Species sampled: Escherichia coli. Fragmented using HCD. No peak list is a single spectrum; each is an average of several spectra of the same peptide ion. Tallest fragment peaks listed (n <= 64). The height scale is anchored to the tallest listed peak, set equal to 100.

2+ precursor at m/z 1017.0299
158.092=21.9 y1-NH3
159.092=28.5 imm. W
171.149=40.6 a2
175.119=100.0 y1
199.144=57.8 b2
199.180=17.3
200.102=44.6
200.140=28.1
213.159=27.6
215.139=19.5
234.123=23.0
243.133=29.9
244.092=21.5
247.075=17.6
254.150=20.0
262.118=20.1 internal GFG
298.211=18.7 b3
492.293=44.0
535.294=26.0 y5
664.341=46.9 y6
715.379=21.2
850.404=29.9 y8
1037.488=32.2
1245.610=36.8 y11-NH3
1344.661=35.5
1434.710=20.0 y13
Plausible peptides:
1. VVVMGLGN(deam)LLWADEGFGVR - 0.90
Mods: deamidation on N8; Molecular formula: C93H145N23O26S; Theoretical neutral mass: 2032.0452 Da; From protein: Hydrogenase 1 maturation protease (hyaD, P19930)